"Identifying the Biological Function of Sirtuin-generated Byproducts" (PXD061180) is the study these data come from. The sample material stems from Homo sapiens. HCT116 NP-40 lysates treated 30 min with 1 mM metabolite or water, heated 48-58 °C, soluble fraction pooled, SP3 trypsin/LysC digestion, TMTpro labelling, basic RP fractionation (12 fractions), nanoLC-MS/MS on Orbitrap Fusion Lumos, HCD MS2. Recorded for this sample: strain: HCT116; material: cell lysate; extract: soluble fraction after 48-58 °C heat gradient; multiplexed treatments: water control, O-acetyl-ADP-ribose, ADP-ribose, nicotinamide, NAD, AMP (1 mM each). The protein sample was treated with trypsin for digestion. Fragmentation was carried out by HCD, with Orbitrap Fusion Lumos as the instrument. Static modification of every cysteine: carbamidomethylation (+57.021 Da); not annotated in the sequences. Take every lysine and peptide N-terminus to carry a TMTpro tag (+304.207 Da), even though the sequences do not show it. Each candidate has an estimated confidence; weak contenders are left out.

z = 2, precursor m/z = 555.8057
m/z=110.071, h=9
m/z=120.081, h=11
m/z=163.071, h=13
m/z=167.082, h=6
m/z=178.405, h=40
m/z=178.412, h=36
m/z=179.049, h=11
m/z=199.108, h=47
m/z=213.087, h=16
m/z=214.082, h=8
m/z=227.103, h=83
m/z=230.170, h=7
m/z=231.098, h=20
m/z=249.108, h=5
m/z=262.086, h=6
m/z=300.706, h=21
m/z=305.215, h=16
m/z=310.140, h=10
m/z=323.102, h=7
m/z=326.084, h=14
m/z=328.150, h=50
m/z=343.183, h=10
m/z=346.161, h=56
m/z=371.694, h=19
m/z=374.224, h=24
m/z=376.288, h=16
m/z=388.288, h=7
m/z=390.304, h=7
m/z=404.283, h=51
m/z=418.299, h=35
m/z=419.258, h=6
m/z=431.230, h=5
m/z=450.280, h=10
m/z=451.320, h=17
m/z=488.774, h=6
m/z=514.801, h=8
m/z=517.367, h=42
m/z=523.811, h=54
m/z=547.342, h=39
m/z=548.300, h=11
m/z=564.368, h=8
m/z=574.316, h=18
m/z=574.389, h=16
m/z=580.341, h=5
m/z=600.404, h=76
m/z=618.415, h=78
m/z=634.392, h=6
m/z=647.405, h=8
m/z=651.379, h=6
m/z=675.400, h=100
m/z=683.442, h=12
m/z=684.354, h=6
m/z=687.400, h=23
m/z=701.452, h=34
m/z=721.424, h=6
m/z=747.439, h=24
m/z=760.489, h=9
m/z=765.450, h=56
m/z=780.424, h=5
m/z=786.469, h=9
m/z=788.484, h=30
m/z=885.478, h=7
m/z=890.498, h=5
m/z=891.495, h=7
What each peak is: 249.108 = y2; 346.161 = y3; 404.283 = b1; 517.367 = b2; 618.415 = b3; 765.450 = b4; 231.098 = y2-H2O; 328.150 = y3-H2O; 600.404 = b3-H2O; 701.452 = b4-CH4SO; 747.439 = b4-H2O; 376.288 = a1; 305.215 = intact tag
Likeliest peptide: VLTM(+15.99)PET
Match confidence: 98%
Modifications: oxidation on M4
Formula: C42[13C]7H84N8[15N]2O16S
Theoretical neutral mass: 1109.5963 Da
Precursor mass error: +0.5 ppm
Explained intensity: 37%
Cleavages seen: 5 of 6
Observed mass: 1109.597 Da
Cleavage: one end was not made by the enzyme
Order not fixed by the main ion series: E6-T7